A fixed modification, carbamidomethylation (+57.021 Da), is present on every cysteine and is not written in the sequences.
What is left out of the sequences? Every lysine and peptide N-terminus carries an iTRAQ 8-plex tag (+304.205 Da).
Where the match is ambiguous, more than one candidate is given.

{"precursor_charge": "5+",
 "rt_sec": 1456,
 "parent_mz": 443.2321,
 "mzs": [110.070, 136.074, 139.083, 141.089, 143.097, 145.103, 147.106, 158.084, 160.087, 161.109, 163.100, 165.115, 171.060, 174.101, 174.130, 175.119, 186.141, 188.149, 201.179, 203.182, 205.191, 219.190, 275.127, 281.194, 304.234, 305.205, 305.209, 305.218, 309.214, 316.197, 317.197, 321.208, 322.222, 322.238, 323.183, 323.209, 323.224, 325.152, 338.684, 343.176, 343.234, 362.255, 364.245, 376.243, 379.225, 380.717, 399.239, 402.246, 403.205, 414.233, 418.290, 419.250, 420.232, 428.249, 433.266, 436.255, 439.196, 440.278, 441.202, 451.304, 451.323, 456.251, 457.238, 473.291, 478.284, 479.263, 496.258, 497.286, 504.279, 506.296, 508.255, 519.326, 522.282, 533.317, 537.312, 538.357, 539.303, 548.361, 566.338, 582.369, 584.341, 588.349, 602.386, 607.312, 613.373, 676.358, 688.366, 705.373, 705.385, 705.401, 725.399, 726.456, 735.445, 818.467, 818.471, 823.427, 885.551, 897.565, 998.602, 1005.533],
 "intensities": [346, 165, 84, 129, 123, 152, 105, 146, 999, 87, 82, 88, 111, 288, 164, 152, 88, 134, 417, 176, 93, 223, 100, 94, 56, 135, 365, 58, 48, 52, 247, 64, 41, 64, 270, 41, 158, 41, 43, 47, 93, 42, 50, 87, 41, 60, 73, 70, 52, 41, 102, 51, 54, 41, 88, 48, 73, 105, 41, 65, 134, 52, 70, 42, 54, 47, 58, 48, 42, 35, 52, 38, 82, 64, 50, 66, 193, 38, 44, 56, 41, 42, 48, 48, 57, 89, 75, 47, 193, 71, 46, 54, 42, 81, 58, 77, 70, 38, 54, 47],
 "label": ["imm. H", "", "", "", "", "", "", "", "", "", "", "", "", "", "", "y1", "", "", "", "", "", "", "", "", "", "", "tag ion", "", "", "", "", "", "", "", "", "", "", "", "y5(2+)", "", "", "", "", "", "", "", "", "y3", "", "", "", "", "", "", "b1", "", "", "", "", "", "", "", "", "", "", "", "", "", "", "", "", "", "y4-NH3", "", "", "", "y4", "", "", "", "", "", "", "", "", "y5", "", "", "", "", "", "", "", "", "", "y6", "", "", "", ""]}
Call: QPGTSLVDADTFHHQVR 90%
Mods: only the fixed ones | Error: -4.4 ppm | Intensity explained: 15% | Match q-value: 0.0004 | Protein: Emerin (Emd, O08579) | Location: 120-136 | Residues whose order the peaks leave open: P2-T11, Q15-V16

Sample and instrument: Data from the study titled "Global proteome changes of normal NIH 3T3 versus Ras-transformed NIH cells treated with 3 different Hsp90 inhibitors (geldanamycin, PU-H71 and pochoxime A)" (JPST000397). The sample was prepared from Mus musculus. Sample conditions: material: cultured fibroblast cells; time: 24 h treatment; medium: DMEM with 10% fetal bovine serum; mixed in run: normal NIH-3T3 and Ras-transformed NIH-3T3 cells treated with vehicle (DMSO), geldanamycin, PU-H71 or pochoxime A. The proteins had been digested by trypsin. MS instrument: TripleTOF 5600.